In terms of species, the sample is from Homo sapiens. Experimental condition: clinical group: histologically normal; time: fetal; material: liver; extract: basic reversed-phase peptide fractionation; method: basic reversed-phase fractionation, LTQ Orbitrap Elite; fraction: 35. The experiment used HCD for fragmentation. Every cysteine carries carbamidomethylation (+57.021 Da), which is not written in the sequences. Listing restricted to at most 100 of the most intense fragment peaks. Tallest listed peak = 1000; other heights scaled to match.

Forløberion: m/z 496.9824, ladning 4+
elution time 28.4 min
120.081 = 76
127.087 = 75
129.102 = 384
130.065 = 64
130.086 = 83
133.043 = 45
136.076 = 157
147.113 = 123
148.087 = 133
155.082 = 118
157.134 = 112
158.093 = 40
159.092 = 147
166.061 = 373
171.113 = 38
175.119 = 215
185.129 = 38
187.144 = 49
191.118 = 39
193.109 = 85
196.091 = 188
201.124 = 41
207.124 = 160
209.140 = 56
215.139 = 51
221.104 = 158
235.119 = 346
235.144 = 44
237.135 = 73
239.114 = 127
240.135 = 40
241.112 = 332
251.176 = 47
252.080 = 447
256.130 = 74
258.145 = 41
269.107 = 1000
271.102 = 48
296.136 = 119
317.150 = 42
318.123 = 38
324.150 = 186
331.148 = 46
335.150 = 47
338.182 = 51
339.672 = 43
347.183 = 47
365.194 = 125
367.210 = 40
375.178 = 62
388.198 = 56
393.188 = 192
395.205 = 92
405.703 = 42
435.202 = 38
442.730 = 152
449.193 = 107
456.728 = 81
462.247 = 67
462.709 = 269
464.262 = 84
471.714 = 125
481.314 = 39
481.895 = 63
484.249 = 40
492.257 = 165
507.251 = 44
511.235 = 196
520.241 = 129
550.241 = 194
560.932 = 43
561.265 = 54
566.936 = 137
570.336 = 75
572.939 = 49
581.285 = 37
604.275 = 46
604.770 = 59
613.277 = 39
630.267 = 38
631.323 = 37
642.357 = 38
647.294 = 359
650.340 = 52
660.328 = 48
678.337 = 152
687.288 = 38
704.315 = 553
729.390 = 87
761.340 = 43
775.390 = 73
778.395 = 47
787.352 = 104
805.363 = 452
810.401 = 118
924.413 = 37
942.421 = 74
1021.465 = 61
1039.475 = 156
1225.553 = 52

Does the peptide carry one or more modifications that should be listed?
No reportable modification.

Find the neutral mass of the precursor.
1983.900 Da; that is (m/z − 1.00728) times 4.

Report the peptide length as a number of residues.
Its length is 17 residues.

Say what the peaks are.
175.119 → y1 +R
335.150 → y2 +C
449.193 → y3 +N
550.241 → y4 +T
647.294 → y5 +P
324.150 → y5²⁺
704.315 → y6 +G
805.363 → y7 +T
942.421 → y8 +H
471.714 → y8²⁺
1039.475 → y9 +P
520.241 → y9²⁺
1225.553 → y10 +W
613.277 → y10²⁺
572.939 → y15³⁺
269.107 → b2 +MH
331.148 → b6²⁺
221.104 → b6³⁺
604.275 → b16³⁺
158.093 → y1-NH3
318.123 → y2-NH3
630.267 → y5-NH3
687.288 → y6-NH3
787.352 → y7-H2O
924.413 → y8-H2O
462.709 → y8-H2O²⁺
1021.465 → y9-H2O
511.235 → y9-H2O²⁺
604.770 → y10-NH3²⁺
241.112 → a2
127.087 → int PG-CO
155.082 → int PG
207.124 → int HP-CO
209.140 → int HV-CO
235.119 → int HP
237.135 → int HV
239.114 → int TH
256.130 → int PGT
296.136 → int GTH
338.182 → int THV
393.188 → int HPGT
395.205 → int GTHV
492.257 → int PGTHV
678.337 → int PGTHVW
133.043 → immonium C(cam)
159.092 → immonium W

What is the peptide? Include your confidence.
- MHPGTHVWPHTGPTNCR: near certain

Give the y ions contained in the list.
y1, y2, y3, y4, y5, y6, y7, y8, y9, y10 and y15.

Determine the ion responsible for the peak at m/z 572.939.
That's y15³⁺ at m/z 572.939, in other words the last 15 residues (PGTHVWPHTGPTNCR), charge 3+.